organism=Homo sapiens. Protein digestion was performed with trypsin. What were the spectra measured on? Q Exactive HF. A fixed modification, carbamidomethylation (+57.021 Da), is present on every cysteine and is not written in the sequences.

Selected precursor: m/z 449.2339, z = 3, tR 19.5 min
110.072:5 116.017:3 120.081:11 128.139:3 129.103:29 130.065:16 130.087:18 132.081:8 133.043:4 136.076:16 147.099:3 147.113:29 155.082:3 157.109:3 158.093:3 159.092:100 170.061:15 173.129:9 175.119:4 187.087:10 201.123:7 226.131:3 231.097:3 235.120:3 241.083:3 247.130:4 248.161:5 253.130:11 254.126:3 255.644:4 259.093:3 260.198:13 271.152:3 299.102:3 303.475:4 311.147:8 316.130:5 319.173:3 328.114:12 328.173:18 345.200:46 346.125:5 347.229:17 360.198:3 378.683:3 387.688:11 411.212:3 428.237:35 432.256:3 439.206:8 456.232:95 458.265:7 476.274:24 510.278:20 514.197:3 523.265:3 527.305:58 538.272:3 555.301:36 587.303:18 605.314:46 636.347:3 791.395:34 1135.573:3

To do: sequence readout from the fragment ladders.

The neutral mass of the precursor (m/z 449.2339, 3+) is 1344.680 Da.

y ions read from the C-terminal end; the starting point is water plus a proton (19.018):
y1 147.113: +128.095 = K
y2 260.198: +113.085 = L/I
y3 347.229: +87.031 = S
y4 476.274: +129.045 = E
y5 605.314: +129.040 = E
y6 791.395: +186.081 = W
Remaining mass between the last y ion and MH+: 554.29 = a gap, not read here

b ions read from the N-terminal end; the starting point is a proton (1.007):
b2 271.152: +270.145 = a gap consistent with N + R
b3 328.173: +57.021 = G
b4 456.232: +128.059 = Q
b5 555.301: +99.069 = V

Together the steps give [270.145 Da]GQVWEESLK, with each open stretch written as its mass. I and L are not distinguished.

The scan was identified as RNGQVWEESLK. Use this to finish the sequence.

270.145 Da is RN, whose residues add up to 270.144.
The peptide's calculated mass is 1344.679 Da.

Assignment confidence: confident
Ions assigned: 129.103 y1-H2O, 130.087 y1-NH3, 147.113 y1, 159.092 Imm-W, 173.129 internal SL-CO, 201.123 internal SL, 231.097 internal EE-CO, 241.083 internal EE-H2O, 254.126 b2-NH3, 259.093 internal EE, 260.198 y2, 271.152 b2, 311.147 b3-NH3, 316.130 internal WE, 328.114 internal EES-H2O, 328.173 b3, 346.125 internal EES, 347.229 y3, 387.688 y6-NH3²⁺, 428.237 a4, 439.206 b4-NH3, 456.232 b4, 458.265 y4-H2O, 476.274 y4, 527.305 a5, 538.272 y9²⁺, 555.301 b5, 587.303 y5-H2O, 605.314 y5, 791.395 y6